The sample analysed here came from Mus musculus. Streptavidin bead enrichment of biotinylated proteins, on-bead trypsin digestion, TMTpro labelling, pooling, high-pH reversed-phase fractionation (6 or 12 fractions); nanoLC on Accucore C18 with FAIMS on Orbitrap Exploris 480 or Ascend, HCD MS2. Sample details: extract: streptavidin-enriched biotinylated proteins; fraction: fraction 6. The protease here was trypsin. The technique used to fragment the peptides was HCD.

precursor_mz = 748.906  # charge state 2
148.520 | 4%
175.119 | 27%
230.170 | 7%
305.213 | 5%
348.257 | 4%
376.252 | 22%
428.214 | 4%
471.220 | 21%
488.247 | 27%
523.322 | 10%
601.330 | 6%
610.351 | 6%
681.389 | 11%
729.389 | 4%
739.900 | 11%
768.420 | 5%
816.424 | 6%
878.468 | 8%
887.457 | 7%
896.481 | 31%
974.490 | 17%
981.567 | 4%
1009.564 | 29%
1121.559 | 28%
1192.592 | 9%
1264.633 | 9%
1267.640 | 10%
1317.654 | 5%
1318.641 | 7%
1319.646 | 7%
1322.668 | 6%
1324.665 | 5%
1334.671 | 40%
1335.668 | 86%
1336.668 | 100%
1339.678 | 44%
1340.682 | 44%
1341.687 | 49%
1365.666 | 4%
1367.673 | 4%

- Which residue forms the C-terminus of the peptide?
  Arginine, i.e. R.

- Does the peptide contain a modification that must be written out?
  Yes, modified as follows: a TMTpro tag on the N-terminus.

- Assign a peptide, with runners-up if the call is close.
  [+304.2071]-AFSASQIPSER [confident, 99%]

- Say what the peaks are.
    175.12 y1 +R
  488.25 y4 +PSE
  601.33 y5 +I
  729.39 y6 +Q
  816.42 y7 +S
  887.46 y8 +A
  974.49 y9 +S
  1121.56 y10 +F
  376.25 b1 +[+304.2071]-A
  523.32 b2 +F
  610.35 b3 +S
  681.39 b4 +A
  768.42 b5 +S
  896.48 b6 +Q
  1009.56 b7 +I
  471.22 y4-NH3
  878.47 b6-H2O
  348.26 a1
  981.57 a7
  739.90 prec-H2O++
  305.21 intact tag

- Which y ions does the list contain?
  y1, y4, y5, y6, y7, y8, y9 and y10.

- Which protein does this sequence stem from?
  Phosphatidylinositol 4-phosphate 5-kinase type-1 gamma (Pip5k1c, O70161), residues 473 to 483.

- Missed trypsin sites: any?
  None.

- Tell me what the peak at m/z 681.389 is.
  At m/z 681.389: b4, corresponding to the first 4 residues (AFSA), charge 1+.